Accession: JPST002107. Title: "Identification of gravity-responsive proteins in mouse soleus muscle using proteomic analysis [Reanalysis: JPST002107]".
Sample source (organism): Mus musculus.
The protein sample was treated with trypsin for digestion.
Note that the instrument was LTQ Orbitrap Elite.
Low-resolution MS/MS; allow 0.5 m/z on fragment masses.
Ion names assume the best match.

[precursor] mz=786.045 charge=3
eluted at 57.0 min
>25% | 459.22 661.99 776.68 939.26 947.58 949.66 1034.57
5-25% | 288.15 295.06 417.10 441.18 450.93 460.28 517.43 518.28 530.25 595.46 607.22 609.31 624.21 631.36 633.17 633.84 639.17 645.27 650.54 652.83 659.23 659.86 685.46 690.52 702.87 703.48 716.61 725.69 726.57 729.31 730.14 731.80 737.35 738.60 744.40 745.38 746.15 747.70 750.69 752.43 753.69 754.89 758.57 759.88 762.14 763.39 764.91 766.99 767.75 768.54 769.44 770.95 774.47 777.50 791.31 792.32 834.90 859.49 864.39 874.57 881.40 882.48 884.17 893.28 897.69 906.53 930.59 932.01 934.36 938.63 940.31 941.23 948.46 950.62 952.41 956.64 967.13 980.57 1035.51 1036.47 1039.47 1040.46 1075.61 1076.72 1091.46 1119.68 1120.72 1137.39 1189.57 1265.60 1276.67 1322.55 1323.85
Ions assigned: 459.22 = y5; 631.36 = y6 +D(+57.02); 881.40 = y8 +SY; 952.41 = y9 +A; 1039.47 = y10 +S; 1322.55 = y12 +PW; 661.99 = y12++; 725.69 = y13++ +Q; 874.57 = y16++ +PSL; 932.01 = y17++ +D; 609.31 = b5; 906.53 = b8 +PSL; 1034.57 = b9 +Q; 659.23 = b11++ +PW; 702.87 = b12++ +S; 738.60 = b13++ +A; 949.66 = b16++ +SYD(+57.02); 288.15 = y3-NH3; 864.39 = y8-NH3; 934.36 = y9-H2O; 652.83 = y12-H2O++; 460.28 = y5 13C; 882.48 = y8 13C; 1035.51 = b9 13C; 1040.46 = y10 13C
Rank 1: DIKHDPSLQPWSASYD(+57.02)PGSAK
Probability correct: 0.75